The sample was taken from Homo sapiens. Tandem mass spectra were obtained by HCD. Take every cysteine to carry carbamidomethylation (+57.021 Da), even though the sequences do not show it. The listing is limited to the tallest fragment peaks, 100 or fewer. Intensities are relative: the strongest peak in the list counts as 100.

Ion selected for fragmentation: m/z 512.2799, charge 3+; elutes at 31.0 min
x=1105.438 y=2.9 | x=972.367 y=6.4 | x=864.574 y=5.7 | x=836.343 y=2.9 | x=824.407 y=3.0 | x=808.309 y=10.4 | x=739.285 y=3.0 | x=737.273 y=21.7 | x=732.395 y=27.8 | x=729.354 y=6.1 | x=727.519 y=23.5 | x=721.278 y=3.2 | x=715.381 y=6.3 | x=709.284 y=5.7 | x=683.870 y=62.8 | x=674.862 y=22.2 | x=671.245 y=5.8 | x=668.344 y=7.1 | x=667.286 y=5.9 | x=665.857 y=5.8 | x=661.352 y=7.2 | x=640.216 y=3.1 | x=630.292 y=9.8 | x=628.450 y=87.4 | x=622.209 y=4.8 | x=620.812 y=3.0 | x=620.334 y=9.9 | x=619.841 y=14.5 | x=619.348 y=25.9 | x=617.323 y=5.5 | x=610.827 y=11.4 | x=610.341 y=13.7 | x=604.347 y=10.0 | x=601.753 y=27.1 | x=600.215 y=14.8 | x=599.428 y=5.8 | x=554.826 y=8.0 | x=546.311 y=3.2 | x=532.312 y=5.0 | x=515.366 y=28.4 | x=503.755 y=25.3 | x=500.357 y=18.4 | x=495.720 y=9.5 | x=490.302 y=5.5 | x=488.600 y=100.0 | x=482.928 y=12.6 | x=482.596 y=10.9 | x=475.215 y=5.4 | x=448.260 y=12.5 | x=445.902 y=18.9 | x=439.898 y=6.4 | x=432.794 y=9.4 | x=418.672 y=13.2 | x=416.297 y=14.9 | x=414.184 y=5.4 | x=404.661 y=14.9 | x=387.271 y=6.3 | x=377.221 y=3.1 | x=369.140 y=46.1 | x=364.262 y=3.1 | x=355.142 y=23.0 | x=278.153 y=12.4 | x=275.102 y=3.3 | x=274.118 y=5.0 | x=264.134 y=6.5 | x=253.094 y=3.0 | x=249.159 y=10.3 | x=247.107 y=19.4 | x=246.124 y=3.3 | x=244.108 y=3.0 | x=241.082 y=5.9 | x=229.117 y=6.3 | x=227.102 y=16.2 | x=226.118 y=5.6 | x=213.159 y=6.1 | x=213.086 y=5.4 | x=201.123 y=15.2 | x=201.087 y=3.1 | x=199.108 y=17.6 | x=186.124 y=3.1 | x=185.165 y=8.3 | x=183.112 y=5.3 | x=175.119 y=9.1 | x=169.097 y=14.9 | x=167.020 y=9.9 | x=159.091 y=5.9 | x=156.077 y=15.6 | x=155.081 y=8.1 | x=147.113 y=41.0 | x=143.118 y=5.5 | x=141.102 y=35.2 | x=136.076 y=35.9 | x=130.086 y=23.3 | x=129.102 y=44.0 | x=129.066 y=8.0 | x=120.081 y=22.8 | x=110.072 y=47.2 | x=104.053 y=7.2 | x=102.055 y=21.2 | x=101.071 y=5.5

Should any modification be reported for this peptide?
No, none to report.

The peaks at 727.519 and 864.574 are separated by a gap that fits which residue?
A gap of 137.055 fits histidine (H), residue mass 137.059.

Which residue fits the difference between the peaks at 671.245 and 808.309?
The spacing comes out at 137.064. That corresponds to histidine (H), residue mass 137.059.

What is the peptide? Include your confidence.
APEEEDHVLVLRK
Assignment confidence: near certain, 99%

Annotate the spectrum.
- 102.06: imm(E)
- 110.07: imm(H)
- 129.10: y1-H2O+
- 130.09: y1-NH3+
- 141.10: a2+
- 147.11: y1+
- 169.10: b2+
- 364.26: y6++
- 404.66: b7++
- 416.30: y3+
- 432.79: y7++
- 488.60: y12+++
- 490.30: y8++
- 515.37: y4+
- 546.31: y9-NH3++
- 554.83: y9++
- 600.22: internal-PEEED
- 610.34: y10-H2O++
- 619.35: y10++
- 628.45: y5+
- 671.25: b6+
- 674.86: y11-H2O++
- 683.87: y11++
- 727.52: y6+
- 732.40: y12++
- 737.27: internal-PEEEDH
- 808.31: b7+
- 864.57: y7+